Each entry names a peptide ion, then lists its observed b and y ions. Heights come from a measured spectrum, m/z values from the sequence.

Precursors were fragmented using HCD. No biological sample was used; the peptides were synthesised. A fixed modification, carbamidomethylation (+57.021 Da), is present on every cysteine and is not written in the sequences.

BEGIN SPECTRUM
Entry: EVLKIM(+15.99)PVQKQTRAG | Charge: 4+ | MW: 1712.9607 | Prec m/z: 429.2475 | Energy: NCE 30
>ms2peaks
147.076:3 [y2]
229.118:3 [b2]
303.178:3 [y3]
328.858:4 [y9^3]
330.693:5 [y6^2]
377.869:1 [y10^3]
394.722:7 [y7^2]
404.225:22 [y4]
415.564:2 [y11^3]
444.257:8 [y8^2]
458.262:38 [y12^3]
471.271:1 [b12^3]
492.783:100 [y9^2]
495.957:32 [y13^3]
528.980:2 [y14^3]
532.284:32 [y5]
566.301:16 [y10^2]
591.849:3 [b10^2]
622.843:30 [y11^2]
660.379:22 [y6]
686.890:12 [y12^2]
788.437:22 [y7]
887.506:3 [y8]
984.559:10 [y9]
END SPECTRUM

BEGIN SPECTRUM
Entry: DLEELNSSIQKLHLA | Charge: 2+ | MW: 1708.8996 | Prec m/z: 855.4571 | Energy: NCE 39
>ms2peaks
203.139:6 [y2]
229.118:100 [b2]
340.198:37 [y3]
358.161:63 [b3]
453.282:9 [y4]
487.203:35 [b4]
498.795:1 [y9^2]
581.377:14 [y5]
600.288:5 [b5]
709.436:6 [y6]
714.330:2 [b6]
801.362:1 [b7]
822.520:4 [y7]
909.552:5 [y8]
996.584:7 [y9]
1110.627:8 [y10]
1223.711:4 [y11]
1352.753:1 [y12]
1370.716:2 [b12]
END SPECTRUM

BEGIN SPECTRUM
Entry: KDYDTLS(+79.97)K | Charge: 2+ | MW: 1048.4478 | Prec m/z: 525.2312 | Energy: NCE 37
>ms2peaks
147.113:46 [y1]
244.129:100 [b2]
314.111:8 [y2]
407.193:19 [b3]
522.219:73 [b4]
623.267:31 [b5]
736.351:12 [b6]
END SPECTRUM

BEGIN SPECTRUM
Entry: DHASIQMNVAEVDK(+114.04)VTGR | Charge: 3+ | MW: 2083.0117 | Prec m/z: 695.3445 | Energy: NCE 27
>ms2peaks
175.119:18 [y1]
232.140:30 [y2]
253.093:66 [b2]
324.130:38 [b3]
326.656:16 [b6^2]
333.188:53 [y3]
392.176:5 [b7^2]
395.214:10 [y6^2]
411.162:18 [b4]
432.257:46 [y4]
444.749:16 [y7^2]
449.198:33 [b8^2]
498.732:40 [b9^2]
524.246:24 [b5]
544.788:20 [y9^2]
652.305:94 [b6]
674.394:33 [y5]
783.345:35 [b7]
789.421:100 [y6]
888.490:75 [y7]
897.388:70 [b8]
996.457:26 [b9]
1017.532:82 [y8]
1067.494:16 [b10]
1088.569:100 [y9]
1187.638:17 [y10]
1196.536:15 [b11]
END SPECTRUM

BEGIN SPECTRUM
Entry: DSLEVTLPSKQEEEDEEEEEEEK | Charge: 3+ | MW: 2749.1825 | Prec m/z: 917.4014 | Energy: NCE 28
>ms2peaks
147.113:11 [y1]
203.066:5 [b2]
276.155:5 [y2]
316.150:12 [b3]
405.198:4 [y3]
445.193:33 [b4]
534.241:7 [y4]
544.261:11 [b5]
645.309:10 [b6]
758.393:6 [b7]
792.326:6 [y6]
921.368:10 [y7]
996.906:100 [y16^2]
1050.411:11 [y8]
1053.448:17 [y17^2]
1103.972:33 [y18^2]
1153.506:29 [y19^2]
1165.438:11 [y9]
1218.027:11 [y20^2]
END SPECTRUM

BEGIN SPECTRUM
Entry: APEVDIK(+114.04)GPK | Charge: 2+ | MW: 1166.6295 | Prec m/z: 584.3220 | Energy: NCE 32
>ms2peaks
147.113:2 [y1]
169.097:20 [b2]
244.166:5 [y2]
298.140:21 [b3]
301.187:22 [y3]
397.208:4 [b4]
512.235:4 [b5]
543.325:19 [y4]
548.803:100 [y9^2]
625.319:2 [b6]
656.409:17 [y5]
771.436:42 [y6]
867.457:2 [b7]
870.504:47 [y7]
924.479:3 [b8]
999.547:42 [y8]
1096.600:4 [y9]
END SPECTRUM

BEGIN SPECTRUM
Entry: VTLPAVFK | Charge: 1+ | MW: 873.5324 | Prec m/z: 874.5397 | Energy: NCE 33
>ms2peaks
147.113:11 [y1]
201.123:6 [b2]
294.181:39 [y2]
314.207:4 [b3]
393.250:23 [y3]
411.260:5 [b4]
464.287:25 [y4]
482.297:18 [b5]
561.340:100 [y5]
581.366:5 [b6]
674.424:11 [y6]
728.434:3 [b7]
775.471:3 [y7]
END SPECTRUM

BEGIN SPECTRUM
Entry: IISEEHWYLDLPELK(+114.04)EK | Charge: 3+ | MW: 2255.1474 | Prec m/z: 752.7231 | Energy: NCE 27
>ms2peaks
147.113:12 [y1]
227.175:34 [b2]
314.207:6 [b3]
429.240:88 [y6^2]
485.782:5 [y7^2]
518.293:11 [y3]
586.293:5 [b9^2]
631.377:19 [y4]
643.806:19 [b10^2]
709.352:5 [b6]
760.420:13 [y5]
857.473:100 [y6]
895.431:7 [b7]
970.557:7 [y7]
1015.497:61 [y15^2]
1058.494:11 [b8]
1072.039:19 [y16^2]
1085.584:16 [y8]
1198.668:6 [y9]
1286.605:46 [b10]
1361.731:6 [y10]
1399.689:15 [b11]
END SPECTRUM

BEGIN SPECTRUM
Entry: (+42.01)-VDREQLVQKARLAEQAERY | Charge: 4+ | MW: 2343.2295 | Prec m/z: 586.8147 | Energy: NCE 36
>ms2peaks
182.081:2 [y1]
335.661:4 [b5^2]
338.182:7 [y2]
392.203:2 [b6^2]
413.214:4 [b3]
455.925:2 [b11^3]
467.225:4 [y3]
538.262:11 [y4]
542.257:14 [b4]
568.296:4 [y9^2]
603.815:28 [y10^2]
666.321:10 [y5]
667.862:48 [y11^2]
670.315:71 [b5]
683.383:1 [b11^2]
696.715:4 [y17^3]
731.892:100 [y12^2]
735.057:18 [y18^3]
781.426:38 [y13^2]
783.400:57 [b6]
795.363:3 [y6]
837.968:5 [y14^2]
839.965:4 [b14^2]
866.400:3 [y7]
882.468:15 [b7]
979.484:4 [y8]
1010.527:4 [b8]
END SPECTRUM

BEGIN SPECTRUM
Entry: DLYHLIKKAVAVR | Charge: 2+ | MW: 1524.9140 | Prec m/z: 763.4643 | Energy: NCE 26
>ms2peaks
175.119:29 [y1]
229.118:6 [b2]
345.224:7 [y3]
392.182:3 [b3]
444.293:8 [y4]
515.330:20 [y5]
529.241:56 [b4]
567.877:100 [y10^2]
642.325:66 [b5]
643.425:35 [y6]
649.409:56 [y11^2]
676.408:4 [b12^2]
705.951:53 [y12^2]
755.409:49 [b6]
771.520:66 [y7]
883.504:8 [b7]
884.604:75 [y8]
997.688:55 [y9]
1011.599:10 [b8]
1082.636:5 [b9]
1134.747:15 [y10]
1181.704:4 [b10]
1351.810:8 [b12]
END SPECTRUM

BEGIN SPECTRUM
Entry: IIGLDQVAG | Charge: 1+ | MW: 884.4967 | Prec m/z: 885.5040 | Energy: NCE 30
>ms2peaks
147.076:14 [y2]
227.175:48 [b2]
246.145:9 [y3]
284.197:100 [b3]
374.203:12 [y4]
397.281:16 [b4]
512.308:38 [b5]
640.366:43 [b6]
739.435:32 [b7]
810.472:9 [b8]
END SPECTRUM